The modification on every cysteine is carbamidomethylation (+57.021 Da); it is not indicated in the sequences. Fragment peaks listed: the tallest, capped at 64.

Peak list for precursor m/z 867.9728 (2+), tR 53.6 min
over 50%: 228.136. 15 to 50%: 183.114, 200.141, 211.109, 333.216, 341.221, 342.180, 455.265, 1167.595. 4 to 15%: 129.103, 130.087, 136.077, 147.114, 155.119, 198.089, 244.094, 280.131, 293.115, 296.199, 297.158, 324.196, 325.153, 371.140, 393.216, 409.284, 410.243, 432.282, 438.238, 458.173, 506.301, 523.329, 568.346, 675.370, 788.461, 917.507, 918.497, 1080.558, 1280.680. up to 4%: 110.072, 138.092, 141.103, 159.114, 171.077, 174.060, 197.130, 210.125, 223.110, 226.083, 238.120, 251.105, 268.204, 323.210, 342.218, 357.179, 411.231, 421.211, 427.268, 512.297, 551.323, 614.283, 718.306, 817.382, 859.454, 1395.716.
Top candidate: INLNISYEINEVSVK
ID confidence: confident
Other candidates: none found
Mods: none
Elemental formula: C77H127N19O26
Mass error: +6.4 ppm
Intensity explained: 70%
Bonds covered: 11 of 14
Observed mass: 1733.931 Da
Fragment annotation: 147.11 is y1 +K | 333.22 is y3 +SV | 432.28 is y4 +V | 675.37 is y6 +NE | 788.46 is y7 +I | 917.51 is y8 +E | 1080.56 is y9 +Y | 1167.60 is y10 +S | 1280.68 is y11 +I | 228.14 is b2 +IN | 341.22 is b3 +L | 455.27 is b4 +N | 568.35 is b5 +I | 129.10 is y1-18 | 130.09 is y1-17 | 210.13 is b2-18 | 211.11 is b2-17 | 323.21 is b3-18 | 324.20 is b3-17 | 438.24 is b4-17 | 551.32 is b5-17 | 200.14 is a2 | 427.27 is a4 | 859.45 is prec-17^2+ | 223.11 is int SY-28 | 226.08 is int NE-18 | 244.09 is int NE | 251.11 is int SY | 293.12 is int YE | 342.18 is int NLN | 357.18 is int EIN | 136.08 is immonium Y

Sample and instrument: Biological source: Homo sapiens. The proteins had been digested by trypsin. Ions fragmented via HCD.